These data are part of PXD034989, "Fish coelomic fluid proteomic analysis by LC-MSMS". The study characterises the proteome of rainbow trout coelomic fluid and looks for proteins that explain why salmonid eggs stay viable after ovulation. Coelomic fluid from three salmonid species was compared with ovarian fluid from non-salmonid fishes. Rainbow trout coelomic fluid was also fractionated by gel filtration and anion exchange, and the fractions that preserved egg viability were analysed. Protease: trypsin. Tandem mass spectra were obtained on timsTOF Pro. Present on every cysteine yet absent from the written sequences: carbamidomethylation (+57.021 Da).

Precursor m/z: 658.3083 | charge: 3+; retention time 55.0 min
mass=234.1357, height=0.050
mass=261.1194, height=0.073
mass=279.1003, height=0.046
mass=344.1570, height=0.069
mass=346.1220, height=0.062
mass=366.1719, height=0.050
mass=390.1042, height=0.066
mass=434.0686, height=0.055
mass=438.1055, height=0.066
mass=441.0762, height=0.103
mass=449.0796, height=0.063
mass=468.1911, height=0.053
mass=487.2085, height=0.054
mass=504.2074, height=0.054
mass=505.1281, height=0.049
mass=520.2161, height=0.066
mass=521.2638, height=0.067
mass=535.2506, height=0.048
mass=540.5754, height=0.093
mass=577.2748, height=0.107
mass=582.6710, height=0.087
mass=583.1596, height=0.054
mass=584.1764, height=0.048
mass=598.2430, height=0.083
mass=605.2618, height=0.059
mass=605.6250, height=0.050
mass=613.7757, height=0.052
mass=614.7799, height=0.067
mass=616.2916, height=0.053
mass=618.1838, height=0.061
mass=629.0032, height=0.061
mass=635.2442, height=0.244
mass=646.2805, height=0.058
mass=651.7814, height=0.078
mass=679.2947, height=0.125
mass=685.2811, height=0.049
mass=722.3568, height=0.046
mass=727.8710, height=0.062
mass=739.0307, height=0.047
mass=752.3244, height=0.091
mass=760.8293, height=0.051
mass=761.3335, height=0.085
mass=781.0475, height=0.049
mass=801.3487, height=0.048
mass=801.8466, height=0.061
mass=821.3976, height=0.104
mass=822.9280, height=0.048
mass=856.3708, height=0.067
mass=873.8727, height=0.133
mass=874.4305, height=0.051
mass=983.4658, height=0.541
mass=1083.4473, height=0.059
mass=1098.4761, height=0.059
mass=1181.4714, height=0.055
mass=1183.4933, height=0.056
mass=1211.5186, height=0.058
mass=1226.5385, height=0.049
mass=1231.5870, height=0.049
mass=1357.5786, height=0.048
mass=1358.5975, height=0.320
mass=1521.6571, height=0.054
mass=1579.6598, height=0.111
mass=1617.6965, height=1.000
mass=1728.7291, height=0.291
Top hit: LLEPYMQDYREQMEK
Estimated confidence: confident
Calculated mass: 1971.9070 Da; Bonds covered: 8 of 14; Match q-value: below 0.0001; Order not shown by the fragments: Y9-E11, Q12-K15
Peak assignments: {"internal-PYMQ": 520.2161, "y4": 535.2506, "y9-NH3 2+": 605.2618, "y9 2+": 613.7757, "internal-PYMQD": 635.2442, "y5-H2O": 646.2805, "y10 2+": 679.2947, "y11 2+": 760.8293, "y11 2+ isotope": 761.3335, "y13 2+": 873.8727, "y7": 983.4658, "y8": 1098.4761, "y9": 1226.5385, "y10": 1357.5786, "y12": 1617.6965, "y13-H2O": 1728.7291}